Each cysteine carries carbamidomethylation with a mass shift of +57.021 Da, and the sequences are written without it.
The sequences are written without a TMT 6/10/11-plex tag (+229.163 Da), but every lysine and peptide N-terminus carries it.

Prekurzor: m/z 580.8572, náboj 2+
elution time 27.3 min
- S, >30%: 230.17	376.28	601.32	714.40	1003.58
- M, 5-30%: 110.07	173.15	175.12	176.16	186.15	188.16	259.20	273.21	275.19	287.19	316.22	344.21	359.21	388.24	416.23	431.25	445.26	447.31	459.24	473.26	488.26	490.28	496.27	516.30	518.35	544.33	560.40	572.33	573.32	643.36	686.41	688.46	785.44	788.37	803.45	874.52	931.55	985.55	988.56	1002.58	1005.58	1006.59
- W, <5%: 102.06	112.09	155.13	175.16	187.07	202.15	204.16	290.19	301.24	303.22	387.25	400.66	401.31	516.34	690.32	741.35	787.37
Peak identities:
mz,ion
376.28,y1+ +K
447.31,y2+ +A
560.40,y3+ +L
688.46,y4+ +Q
874.52,y6+ +GE
287.19,b1+ +G
344.21,b2+ +G
473.26,b3+ +E
601.32,b4+ +Q
714.40,b5+ +L
785.44,b6+ +A
259.20,a1+
316.22,a2+
445.26,a3+
573.32,a4+
686.41,a5+
102.06,imm. E
230.17,whole tag
First choice: GGEQLAK
Match confidence: 99%
Formula: C45[13C]8H91N11[15N]2O15 | Calculated mass: 1159.6967 Da | Precursor mass error: +2.7 ppm | Explained intensity: 51% | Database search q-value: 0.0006 | Species: Mus musculus | Order taken from the database: none

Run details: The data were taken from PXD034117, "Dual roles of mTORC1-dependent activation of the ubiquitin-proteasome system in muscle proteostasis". Taxon: Mus musculus. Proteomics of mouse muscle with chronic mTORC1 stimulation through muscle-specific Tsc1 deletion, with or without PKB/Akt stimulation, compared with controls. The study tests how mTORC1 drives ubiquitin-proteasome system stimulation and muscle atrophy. Sample conditions: material: skeletal muscle. Digestion of the proteins employed trypsin. Run on Q Exactive HF.